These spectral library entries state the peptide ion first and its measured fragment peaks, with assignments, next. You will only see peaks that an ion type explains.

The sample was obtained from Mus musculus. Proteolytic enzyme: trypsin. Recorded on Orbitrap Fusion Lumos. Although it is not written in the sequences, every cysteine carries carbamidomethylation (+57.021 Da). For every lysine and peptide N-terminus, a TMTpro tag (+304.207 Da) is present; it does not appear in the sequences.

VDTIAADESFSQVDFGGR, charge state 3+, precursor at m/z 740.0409
101.071   236 [imm. Q] | 120.081   669 [imm. F] | 175.120   333 [y1+] | 216.099   210 [internal SQ] | 245.079   174 [internal DE] | 305.216   348 [cleaved tag] | 404.286   159 [b1+] | 436.232   459 [y4+] | 519.314   295 [b2+] | 551.263   236 [y5+] |
620.362   1000 [b3+] | 650.328   152 [y6+] | 733.445   577 [b4+] | 778.389   231 [y7+] | 804.482   405 [b5+] | 865.421   469 [y8+] | 990.539   154 [b7+]
Confidence: 0.99